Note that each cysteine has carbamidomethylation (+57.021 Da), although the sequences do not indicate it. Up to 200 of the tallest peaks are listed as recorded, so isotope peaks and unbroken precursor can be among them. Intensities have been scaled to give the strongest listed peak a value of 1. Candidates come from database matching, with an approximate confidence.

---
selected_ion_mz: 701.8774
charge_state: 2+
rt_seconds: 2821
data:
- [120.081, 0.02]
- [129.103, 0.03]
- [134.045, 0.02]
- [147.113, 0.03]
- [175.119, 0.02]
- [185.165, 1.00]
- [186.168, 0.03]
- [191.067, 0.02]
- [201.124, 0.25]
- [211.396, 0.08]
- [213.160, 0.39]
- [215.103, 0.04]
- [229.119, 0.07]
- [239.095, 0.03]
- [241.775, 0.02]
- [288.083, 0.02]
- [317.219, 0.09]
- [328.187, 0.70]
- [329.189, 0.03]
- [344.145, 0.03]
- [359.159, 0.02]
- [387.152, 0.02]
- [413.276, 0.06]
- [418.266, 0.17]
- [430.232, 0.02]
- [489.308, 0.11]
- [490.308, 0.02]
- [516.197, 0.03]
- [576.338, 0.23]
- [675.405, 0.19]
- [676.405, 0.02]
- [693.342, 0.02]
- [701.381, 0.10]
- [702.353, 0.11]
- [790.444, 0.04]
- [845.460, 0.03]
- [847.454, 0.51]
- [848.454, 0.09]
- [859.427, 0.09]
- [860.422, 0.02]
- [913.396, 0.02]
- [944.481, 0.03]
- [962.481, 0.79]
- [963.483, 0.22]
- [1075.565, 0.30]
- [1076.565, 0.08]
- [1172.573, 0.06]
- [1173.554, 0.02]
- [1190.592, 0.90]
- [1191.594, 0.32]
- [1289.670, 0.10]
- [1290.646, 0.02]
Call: IVDIDGDVSATGIK (near certain, 99%)
Mods: none
Elemental formula: C60H103N15O23
Monoisotopic mass: 1401.7351 Da
Matched intensity: 89%
Backbone bonds with an ion: 11 of 13
Protein match: 3-hydroxyacyl-[acyl-carrier-protein] dehydratase FabZ (fabZ, P0C104)
Position in protein: 33-46
Protein's organism: Brucella abortus
Measured neutral mass: 1401.740 Da
Order not fixed by the main ion series: G6-D7, G12-I13
Ion assignments: 129.103 y1-H2O; 147.113 y1; 185.165 a2; 186.168 a2 iso1; 201.124 internal-DI-CO; 213.160 b2; 215.103 internal-VD; 229.119 internal-DI; 288.083 internal-DGD; 317.219 y3; 328.187 b3; 329.189 b3 iso1; 344.145 internal-DID; 359.159 internal-GDVS; 387.152 internal-DGDV; 418.266 y4; 489.308 y5; 490.308 y5 iso1; 576.338 y6; 675.405 y7; 676.405 y7 iso1; 847.454 y9; 848.454 y9 iso1; 962.481 y10; 963.483 y10 iso1; 1075.565 y11; 1076.565 y11 iso1; 1172.573 y12-H2O; 1190.592 y12; 1191.594 y12 iso1; 1289.670 y13

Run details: The sample was taken from Brucella abortus. Experimental condition: strain: 104-M; material: cells. The proteins had been digested by trypsin. The instrument used was Q Exactive.